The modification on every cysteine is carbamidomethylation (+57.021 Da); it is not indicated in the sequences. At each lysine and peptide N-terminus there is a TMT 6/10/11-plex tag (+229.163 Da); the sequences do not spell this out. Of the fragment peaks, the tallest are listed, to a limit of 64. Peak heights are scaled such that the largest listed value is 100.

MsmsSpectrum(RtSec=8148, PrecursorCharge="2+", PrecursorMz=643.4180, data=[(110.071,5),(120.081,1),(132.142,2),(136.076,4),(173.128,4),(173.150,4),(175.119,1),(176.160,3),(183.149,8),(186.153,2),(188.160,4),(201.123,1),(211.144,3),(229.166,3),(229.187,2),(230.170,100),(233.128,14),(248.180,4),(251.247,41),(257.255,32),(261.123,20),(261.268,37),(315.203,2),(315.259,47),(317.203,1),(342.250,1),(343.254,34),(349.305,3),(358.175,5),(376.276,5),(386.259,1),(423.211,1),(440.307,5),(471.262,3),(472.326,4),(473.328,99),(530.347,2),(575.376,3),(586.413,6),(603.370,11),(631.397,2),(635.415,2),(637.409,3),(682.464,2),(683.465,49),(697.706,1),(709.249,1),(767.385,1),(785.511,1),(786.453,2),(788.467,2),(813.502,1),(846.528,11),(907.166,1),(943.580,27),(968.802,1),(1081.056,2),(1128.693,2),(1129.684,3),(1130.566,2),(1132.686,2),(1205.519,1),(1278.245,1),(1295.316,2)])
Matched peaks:
| m/z | ion |
|---|---|
| 376.276 | y1 |
| 473.328 | y2 |
| 586.413 | y3 |
| 683.465 | y4 |
| 846.528 | y5 |
| 943.580 | y6 |
| 343.254 | b1 |
| 440.307 | b2 |
| 603.370 | b3 |
| 813.502 | b5 |
| 315.259 | a1 |
| 575.376 | a3 |
| 785.511 | a5 |
| 183.149 | PL-CO internal |
| 211.144 | PL internal |
| 233.128 | PY-CO internal |
| 261.123 | PY internal |
| 358.175 | PYP internal |
| 471.262 | PYPL internal |
| 136.076 | Imm-Y |
| 230.170 | tag ion |
Peptide: IPYPLPK
Match confidence: firm
PTMs: only the fixed ones; Formula: C58[13C]8H106N10[15N]2O13; Mass error: +0.2 ppm; Cleavages seen: 6 of 6; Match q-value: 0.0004; Protein match: Aminopeptidase (MGAL_10B019629, A0A8B6D196); Protein positions: 325-331

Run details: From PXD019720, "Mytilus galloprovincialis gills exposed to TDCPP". The analysed material came from Mytilus galloprovincialis. Conditions of this sample: run type: fraction series; material: gills; mixed conditions: control, solvent control (acetone) and TDCPP 10 µg/L at 7 and 28 days; extract: high pH reversed-phase peptide fraction; fraction: fraction 8. Protein cleavage by trypsin. The experiment used LTQ Orbitrap Elite as its mass spectrometer.